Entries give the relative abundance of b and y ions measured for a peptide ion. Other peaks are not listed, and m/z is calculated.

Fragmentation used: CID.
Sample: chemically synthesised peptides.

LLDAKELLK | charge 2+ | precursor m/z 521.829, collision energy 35
	227.175 / 160 <b2>
	251.665 / 20 <y4 2+>
	260.197 / 90 <y2>
	315.713 / 10 <y5 2+>
	342.202 / 130 <b3>
	351.231 / 100 <y6 2+>
	373.281 / 70 <y3>
	392.234 / 30 <b7 2+>
	408.745 / 669 <y7 2+>
	413.239 / 70 <b4>
	448.776 / 10 <b8 2+>
	465.287 / 450 <y8 2+>
	502.324 / 110 <y4>
	541.334 / 20 <b5>
	630.419 / 130 <y5>
	670.377 / 140 <b6>
	701.456 / 240 <y6>
	783.461 / 90 <b7>
	816.483 / 999 <y7>
	896.545 / 170 <b8>
	929.567 / 50 <y8>

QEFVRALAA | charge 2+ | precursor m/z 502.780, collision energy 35
	161.092 / 170 <y2>
	258.108 / 100 <b2>
	274.176 / 40 <y3>
	345.213 / 40 <y4>
	366.195 / 10 <b6 2+>
	374.229 / 60 <y7 2+>
	405.177 / 60 <b3>
	422.737 / 160 <b7 2+>
	438.751 / 20 <y8 2+>
	458.256 / 999 <b8 2+>
	600.383 / 110 <y6>
	660.346 / 30 <b5>
	731.383 / 20 <b6>
	747.451 / 250 <y7>
	844.468 / 120 <b7>
	876.494 / 10 <y8>

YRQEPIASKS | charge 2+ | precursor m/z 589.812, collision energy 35
	234.145 / 100 <y2>
	320.172 / 60 <b2>
	321.177 / 150 <y3>
	337.666 / 10 <b5 2+>
	392.214 / 190 <y4>
	394.208 / 10 <b6 2+>
	430.230 / 60 <y8 2+>
	448.230 / 30 <b3>
	473.243 / 90 <b8 2+>
	505.298 / 10 <y5>
	508.280 / 20 <y9 2+>
	537.291 / 200 <b9 2+>
	577.273 / 490 <b4>
	602.351 / 150 <y6>
	674.326 / 40 <b5>
	787.410 / 739 <b6>
	858.447 / 999 <b7>
	859.452 / 390 <y8>
	945.479 / 879 <b8>
	1073.574 / 20 <b9>

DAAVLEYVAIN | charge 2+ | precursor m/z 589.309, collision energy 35
	187.071 / 26 <b2>
	246.145 / 77 <y2>
	258.108 / 77 <b3>
	317.182 / 102 <y3>
	357.177 / 102 <b4>
	416.250 / 128 <y4>
	470.261 / 154 <b5>
	579.314 / 692 <y5>
	599.304 / 307 <b6>
	708.356 / 282 <y6>
	762.367 / 999 <b7>
	821.440 / 179 <y7>
	861.435 / 256 <b8>
	932.472 / 154 <b9>
	1045.556 / 897 <b10>

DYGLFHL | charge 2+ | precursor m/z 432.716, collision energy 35
	269.161 / 30 <y2>
	279.098 / 390 <b2>
	336.119 / 100 <b3>
	367.169 / 20 <b6 2+>
	375.203 / 50 <y6 2+>
	416.229 / 330 <y3>
	449.203 / 130 <b4>
	529.313 / 70 <y4>
	586.335 / 999 <y5>
	596.271 / 10 <b5>
	733.330 / 30 <b6>

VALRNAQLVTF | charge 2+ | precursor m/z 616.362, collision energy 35
	267.134 / 430 <y2>
	366.202 / 60 <y3>
	377.222 / 10 <b7 2+>
	433.764 / 140 <b8 2+>
	440.298 / 20 <b4>
	474.767 / 110 <y8 2+>
	479.286 / 50 <y4>
	483.298 / 330 <b9 2+>
	531.309 / 20 <y9 2+>
	533.822 / 879 <b10 2+>
	554.341 / 10 <b5>
	607.345 / 90 <y5>
	625.378 / 30 <b6>
	753.437 / 130 <b7>
	866.521 / 230 <b8>
	948.526 / 10 <y8>
	965.589 / 999 <b9>
	1066.637 / 20 <b10>

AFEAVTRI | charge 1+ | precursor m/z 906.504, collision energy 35
	348.155 / 143 <b3>
	419.193 / 250 <b4>
	518.261 / 143 <b5>
	559.356 / 999 <y5>
	619.309 / 71 <b6>
	688.399 / 71 <y6>
	775.410 / 571 <b7>

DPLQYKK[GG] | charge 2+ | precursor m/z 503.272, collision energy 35
	213.087 / 90 <b2>
	261.156 / 170 <y1>
	326.171 / 350 <b3>
	340.690 / 40 <y4 2+>
	389.251 / 310 <y2>
	397.232 / 330 <y5 2+>
	445.758 / 589 <y6 2+>
	454.230 / 400 <b4>
	552.314 / 999 <y3>
	617.293 / 150 <b5>
	680.373 / 589 <y4>
	745.388 / 70 <b6>
	793.457 / 180 <y5>

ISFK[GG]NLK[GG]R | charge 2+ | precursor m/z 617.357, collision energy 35
	175.119 / 40 <y1>
	201.123 / 20 <b2>
	417.257 / 220 <y2>
	443.764 / 150 <y5 2+>
	517.299 / 999 <y6 2+>
	530.341 / 160 <y3>
	560.815 / 919 <y7 2+>
	590.330 / 260 <b4>
	644.384 / 470 <y4>
	704.373 / 60 <b5>
	817.457 / 90 <b6>
	886.522 / 160 <y5>
	1033.590 / 70 <y6>
	1059.595 / 190 <b7>
	1120.622 / 30 <y7>

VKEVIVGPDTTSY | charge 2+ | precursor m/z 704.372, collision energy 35
	228.171 / 10 <b2>
	269.113 / 40 <y2>
	357.213 / 60 <b3>
	370.161 / 20 <y3>
	456.282 / 110 <b4>
	471.209 / 70 <y4>
	569.366 / 330 <b5>
	570.319 / 90 <b11 2+>
	613.835 / 40 <b12 2+>
	654.838 / 10 <y12 2+>
	668.434 / 969 <b6>
	683.288 / 90 <y6>
	725.456 / 70 <b7>
	740.310 / 999 <y7>
	822.508 / 10 <b8>
	839.378 / 559 <y8>
	937.535 / 50 <b9>
	952.462 / 220 <y9>
	1038.583 / 40 <b10>
	1051.531 / 10 <y10>
	1139.631 / 90 <b11>
	1180.573 / 30 <y11>
	1226.663 / 30 <b12>

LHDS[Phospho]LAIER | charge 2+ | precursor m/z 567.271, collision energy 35
	175.119 / 130 <y1>
	244.645 / 330 <y4 2+>
	251.150 / 649 <b2>
	267.091 / 10 <b4 2+>
	301.187 / 10 <y5 2+>
	304.162 / 360 <y2>
	323.633 / 10 <b5 2+>
	359.152 / 50 <b6 2+>
	366.177 / 220 <b3>
	384.686 / 20 <y6 2+>
	415.694 / 10 <b7 2+>
	417.246 / 260 <y3>
	442.200 / 20 <y7 2+>
	480.215 / 50 <b8 2+>
	488.283 / 430 <y4>
	510.729 / 999 <y8 2+>
	533.176 / 80 <b4>
	601.367 / 230 <y5>
	646.260 / 70 <b5>
	717.297 / 160 <b6>
	768.365 / 180 <y6>
	830.381 / 150 <b7>
	883.392 / 490 <y7>
	959.423 / 70 <b8>
	1020.451 / 20 <y8>